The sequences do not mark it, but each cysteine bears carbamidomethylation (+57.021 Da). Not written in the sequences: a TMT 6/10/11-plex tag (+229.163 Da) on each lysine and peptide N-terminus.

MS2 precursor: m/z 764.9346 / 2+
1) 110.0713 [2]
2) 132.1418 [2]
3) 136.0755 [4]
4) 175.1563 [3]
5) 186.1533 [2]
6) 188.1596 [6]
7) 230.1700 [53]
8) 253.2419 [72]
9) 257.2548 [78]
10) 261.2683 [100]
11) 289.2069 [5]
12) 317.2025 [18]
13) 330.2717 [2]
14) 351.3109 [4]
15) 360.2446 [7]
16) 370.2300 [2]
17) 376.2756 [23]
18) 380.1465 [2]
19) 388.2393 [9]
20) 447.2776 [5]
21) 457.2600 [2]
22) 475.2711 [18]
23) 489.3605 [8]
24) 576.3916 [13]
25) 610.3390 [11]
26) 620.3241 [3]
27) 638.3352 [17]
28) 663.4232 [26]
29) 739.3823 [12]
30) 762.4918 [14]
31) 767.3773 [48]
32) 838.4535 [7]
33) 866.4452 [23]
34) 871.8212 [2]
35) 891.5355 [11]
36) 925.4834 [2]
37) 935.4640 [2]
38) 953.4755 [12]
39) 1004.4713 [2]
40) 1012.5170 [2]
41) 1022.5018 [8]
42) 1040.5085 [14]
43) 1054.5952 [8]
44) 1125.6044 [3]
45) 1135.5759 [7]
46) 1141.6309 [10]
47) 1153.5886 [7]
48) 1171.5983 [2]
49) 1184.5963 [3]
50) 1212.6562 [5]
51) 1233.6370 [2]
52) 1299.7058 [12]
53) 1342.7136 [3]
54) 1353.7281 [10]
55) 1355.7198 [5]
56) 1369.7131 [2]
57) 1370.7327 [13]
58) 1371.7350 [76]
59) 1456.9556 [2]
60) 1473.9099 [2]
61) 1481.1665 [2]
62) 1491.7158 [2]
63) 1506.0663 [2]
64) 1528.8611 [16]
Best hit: SASYEVSSLK [high, 99%]
Calculated mass: 1527.8550 Da | Precursor error: -0.2 ppm | Explained intensity: 52% | Bonds covered: 9 of 9 | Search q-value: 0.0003 | Precursor neutral mass: 1527.855 Da | Stretches of unproven order: none
Labelled peaks: 230.1700 (tag ion) | 767.3773 (b5) | 663.4232 (y4) | 866.4452 (b6) | 376.2756 (y1) | 475.2711 (b3) | 317.2025 (b1) | 638.3352 (b4) | 1528.8611 (parent) | 762.4918 (y5) | 1040.5085 (b8) | 576.3916 (y3) | 953.4755 (b7) | 739.3823 (a5) | 891.5355 (y6) | 610.3390 (a4) | 1141.6309 (y8) | 388.2393 (b2) | 1022.5018 (b8-H2O) | 489.3605 (y2) | 1054.5952 (y7) | 360.2446 (a2) | 1153.5886 (b9) | 1135.5759 (b9-H2O) | 838.4535 (a6) | 289.2069 (a1) | 1212.6562 (y9) | 447.2776 (a3) | 136.0755 (imm Y) | 620.3241 (b4-H2O) | 1125.6044 (a9) | 935.4640 (b7-H2O) | 370.2300 (b2-H2O) | 1012.5170 (a8) | 457.2600 (b3-H2O) | 925.4834 (a7) | 380.1465 (int SYE)

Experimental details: In terms of species, the sample is from Mytilus galloprovincialis. Sample conditions: run type: fraction series; material: gills; mixed conditions: control, solvent control (acetone) and TDCPP 10 µg/L at 7 and 28 days; extract: high pH reversed-phase peptide fraction; fraction: fraction 4. The protease here was trypsin. Instrument | LTQ Orbitrap Elite.